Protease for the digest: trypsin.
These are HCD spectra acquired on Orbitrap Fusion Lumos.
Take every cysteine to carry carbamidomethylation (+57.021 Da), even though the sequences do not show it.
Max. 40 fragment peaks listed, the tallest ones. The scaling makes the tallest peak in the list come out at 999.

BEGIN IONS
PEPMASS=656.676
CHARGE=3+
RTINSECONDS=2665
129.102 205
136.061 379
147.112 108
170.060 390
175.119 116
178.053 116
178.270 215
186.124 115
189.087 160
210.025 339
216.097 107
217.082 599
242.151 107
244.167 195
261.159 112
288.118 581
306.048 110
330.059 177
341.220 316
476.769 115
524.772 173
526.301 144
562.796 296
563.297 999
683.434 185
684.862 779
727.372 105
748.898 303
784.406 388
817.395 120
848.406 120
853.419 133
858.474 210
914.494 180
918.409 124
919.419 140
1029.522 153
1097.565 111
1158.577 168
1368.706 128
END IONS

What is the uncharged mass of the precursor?
Multiplying (m/z − 1.00728) by 3 gives a neutral mass of 1967.006 Da.

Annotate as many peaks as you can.
147.112 [y1], 244.167 [y2], 341.220 [y3], 858.474 [y7], 1158.577 [y10], 1368.706 [y12], 684.862 [y12(2+)], 748.898 [y14(2+)], 784.406 [y15(2+)], 217.082 [b2], 288.118 [b3], 129.102 [y1-H2O], 189.087 [a2], 242.151 [internal-LAG]

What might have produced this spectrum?
SEALAGAPLDNAPKEYPPK
How sure: 99%

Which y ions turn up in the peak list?
y1, y2, y3, y7, y10, y12, y14 and y15.

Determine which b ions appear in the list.
b2 and b3.

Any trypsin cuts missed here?
1, after K14.

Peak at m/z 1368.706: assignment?
The ion observed at m/z 1368.706 is y12. It represents the last 12 residues (PLDNAPKEYPPK), charge 1+.